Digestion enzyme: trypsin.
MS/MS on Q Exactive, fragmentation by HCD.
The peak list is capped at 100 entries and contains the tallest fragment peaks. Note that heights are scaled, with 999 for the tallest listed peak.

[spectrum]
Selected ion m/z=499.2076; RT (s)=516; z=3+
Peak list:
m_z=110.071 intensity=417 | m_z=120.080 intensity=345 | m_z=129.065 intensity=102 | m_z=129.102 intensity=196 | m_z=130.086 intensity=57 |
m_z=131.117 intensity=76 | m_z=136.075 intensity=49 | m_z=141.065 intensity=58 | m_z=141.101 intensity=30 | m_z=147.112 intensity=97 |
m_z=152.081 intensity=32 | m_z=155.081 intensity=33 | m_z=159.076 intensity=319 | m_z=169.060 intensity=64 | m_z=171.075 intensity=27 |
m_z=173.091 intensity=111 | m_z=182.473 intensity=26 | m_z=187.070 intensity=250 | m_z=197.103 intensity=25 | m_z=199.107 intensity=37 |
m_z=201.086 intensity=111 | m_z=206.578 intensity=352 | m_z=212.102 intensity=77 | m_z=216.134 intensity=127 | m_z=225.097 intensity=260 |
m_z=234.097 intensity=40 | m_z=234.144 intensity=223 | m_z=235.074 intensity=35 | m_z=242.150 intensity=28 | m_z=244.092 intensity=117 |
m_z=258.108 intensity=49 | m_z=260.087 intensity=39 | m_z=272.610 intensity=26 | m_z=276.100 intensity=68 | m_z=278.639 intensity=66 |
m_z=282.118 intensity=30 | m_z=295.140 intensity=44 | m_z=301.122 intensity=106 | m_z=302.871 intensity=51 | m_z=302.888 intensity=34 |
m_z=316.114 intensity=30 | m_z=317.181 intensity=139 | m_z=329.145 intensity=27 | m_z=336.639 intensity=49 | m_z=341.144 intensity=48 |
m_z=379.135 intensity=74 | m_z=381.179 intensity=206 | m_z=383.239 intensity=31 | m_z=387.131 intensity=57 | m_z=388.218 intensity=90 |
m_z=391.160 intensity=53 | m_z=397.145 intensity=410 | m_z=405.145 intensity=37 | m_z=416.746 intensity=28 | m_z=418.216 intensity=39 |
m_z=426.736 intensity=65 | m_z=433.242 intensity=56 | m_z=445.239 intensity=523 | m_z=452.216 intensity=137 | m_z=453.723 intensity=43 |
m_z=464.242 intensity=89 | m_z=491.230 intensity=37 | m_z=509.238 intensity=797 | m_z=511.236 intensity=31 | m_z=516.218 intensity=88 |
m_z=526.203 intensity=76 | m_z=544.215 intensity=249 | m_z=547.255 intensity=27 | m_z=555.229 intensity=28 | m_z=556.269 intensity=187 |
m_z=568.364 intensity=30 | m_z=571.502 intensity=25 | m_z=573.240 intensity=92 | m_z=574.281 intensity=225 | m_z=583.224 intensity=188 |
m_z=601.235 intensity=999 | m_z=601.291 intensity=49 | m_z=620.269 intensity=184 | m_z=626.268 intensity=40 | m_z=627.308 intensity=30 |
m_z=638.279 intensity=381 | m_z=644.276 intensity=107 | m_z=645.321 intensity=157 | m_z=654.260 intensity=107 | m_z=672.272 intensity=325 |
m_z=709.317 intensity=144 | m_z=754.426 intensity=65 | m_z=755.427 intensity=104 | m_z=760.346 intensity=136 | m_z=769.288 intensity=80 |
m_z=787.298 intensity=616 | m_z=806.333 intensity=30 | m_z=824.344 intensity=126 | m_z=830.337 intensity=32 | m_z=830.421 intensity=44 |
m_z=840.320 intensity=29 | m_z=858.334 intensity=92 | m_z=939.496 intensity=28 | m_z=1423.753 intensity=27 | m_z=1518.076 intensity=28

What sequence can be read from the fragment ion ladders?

The neutral mass of the precursor (m/z 499.2076, 3+) is 1494.601 Da.

Reading from the C-terminal end, the y series starts at water plus a proton (19.018):
y1 147.112: +128.094 = K
y2 234.144: +87.032 = S
y3 381.179: +147.035 = M(+15.99)
y4 452.216: +71.037 = A
y5 509.238: +57.022 = G
y6 638.279: +129.041 = a gap consistent with E
y7 709.317: +71.038 = A
y8 824.344: +115.027 = D
Delta (MH+ - last y): 671.26 = residues left unassigned

b fragments, read from the N-terminus, starting with one proton (1.007):
b2 225.097: +224.090 = possibly H + S
b3 282.118: +57.021 = G
b4 397.145: +115.027 = D
b5 544.215: +147.070 = F
b6 601.235: +57.020 = G
b7 672.272: +71.037 = A
b8 787.298: +115.026 = D
b9 858.334: +71.036 = A

Reading, N- to C-terminus: [224.090]GDFGADA[129.041]GAM[Oxidation]SK (unresolved stretches are given as masses).

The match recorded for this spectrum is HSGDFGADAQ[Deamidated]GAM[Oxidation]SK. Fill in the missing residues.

HS accounts for the 224.090 gap (calc. 224.091).
Q[Deamidated] accounts for the 129.041 gap (calc. 129.043).
Total: 1494.605 Da calculated, 1494.601 Da from the precursor.

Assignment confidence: confident, 99%
Peaks accounted for: 110.071 = imm. H | 120.080 = imm. F | 129.065 = internal GA | 129.102 = y1-H2O | 130.086 = y1-NH3 | 147.112 = y1 | 159.076 = internal AD-CO | 173.091 = internal AQ[Deamidated]-CO | 187.070 = internal AD | 197.103 = a2 | 201.086 = internal AQ[Deamidated] | 216.134 = y2-H2O | 225.097 = b2 | 234.144 = y2 | 235.074 = internal M[Oxidation]S | 244.092 = internal GAD | 258.108 = internal ADA | 260.087 = internal SGD | 272.610 = b5++ | 276.100 = internal GAM[Oxidation] | 282.118 = b3 | 301.122 = b6++ | 316.114 = internal DAQ[Deamidated] | 317.181 = y3-CH4SO | 329.145 = internal AQ[Deamidated]GA | 336.639 = b7++ | 379.135 = b4-H2O | 381.179 = y3 | 388.218 = y4-CH4SO | 391.160 = internal DFGA | 397.145 = b4 | 405.145 = internal Q[Deamidated]GAM[Oxidation] | 445.239 = y5-CH4SO | 452.216 = y4 | 491.230 = y5-H2O | 509.238 = y5 | 516.218 = a5 | 526.203 = b5-H2O | 544.215 = b5 | 573.240 = a6 | 574.281 = y6-CH4SO | 583.224 = b6-H2O | 601.235 = b6 | 620.269 = y6-H2O | 638.279 = y6 | 644.276 = a7 | 645.321 = y7-CH4SO | 654.260 = b7-H2O | 672.272 = b7 | 709.317 = y7 | 760.346 = y8-CH4SO | 769.288 = b8-H2O | 787.298 = b8 | 806.333 = y8-H2O | 824.344 = y8 | 830.337 = a9 | 840.320 = b9-H2O | 858.334 = b9